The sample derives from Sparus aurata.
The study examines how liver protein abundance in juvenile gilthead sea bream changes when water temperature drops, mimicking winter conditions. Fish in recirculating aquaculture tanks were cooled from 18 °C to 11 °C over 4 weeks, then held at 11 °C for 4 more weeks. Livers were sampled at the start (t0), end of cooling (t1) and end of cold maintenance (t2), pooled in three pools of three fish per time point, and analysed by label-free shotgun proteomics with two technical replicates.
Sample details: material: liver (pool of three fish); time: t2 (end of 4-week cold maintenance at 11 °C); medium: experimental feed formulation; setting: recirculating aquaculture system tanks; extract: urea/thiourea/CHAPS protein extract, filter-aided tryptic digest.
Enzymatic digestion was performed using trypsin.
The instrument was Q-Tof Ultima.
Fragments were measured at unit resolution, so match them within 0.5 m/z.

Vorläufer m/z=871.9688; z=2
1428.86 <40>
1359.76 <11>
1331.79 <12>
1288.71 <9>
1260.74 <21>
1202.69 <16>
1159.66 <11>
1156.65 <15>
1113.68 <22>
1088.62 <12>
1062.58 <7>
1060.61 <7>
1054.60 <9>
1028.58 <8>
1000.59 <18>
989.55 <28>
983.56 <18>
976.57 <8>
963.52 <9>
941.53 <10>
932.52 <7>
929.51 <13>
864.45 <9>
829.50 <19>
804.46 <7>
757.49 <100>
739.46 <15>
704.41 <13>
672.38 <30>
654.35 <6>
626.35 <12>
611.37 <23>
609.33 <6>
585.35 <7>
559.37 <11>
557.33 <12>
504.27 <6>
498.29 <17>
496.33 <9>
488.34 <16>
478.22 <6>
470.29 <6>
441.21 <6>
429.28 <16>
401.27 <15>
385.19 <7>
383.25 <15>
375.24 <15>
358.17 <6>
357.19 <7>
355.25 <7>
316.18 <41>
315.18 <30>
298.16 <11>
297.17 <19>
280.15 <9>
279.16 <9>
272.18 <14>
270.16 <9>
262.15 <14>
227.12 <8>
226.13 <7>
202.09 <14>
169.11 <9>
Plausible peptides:
1. NSLPAFLQDPTALLDK, 99%
Formula: C79H127N19O25 | Cleavages seen: 11 of 15 | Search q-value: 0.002
Labelled peaks: {"b2": 202.09, "y2": 262.15, "b3-H2O": 297.17, "b3": 315.18, "y3-H2O": 357.19, "y3": 375.24, "y4-H2O": 470.29, "y4": 488.34, "y10^2+": 557.33, "y5": 559.37, "y7-H2O": 739.46, "y7": 757.49, "y9-NH3": 983.56, "y9": 1000.59, "y10": 1113.68, "a11": 1156.65, "y11": 1260.74, "y12": 1331.79, "y13": 1428.86}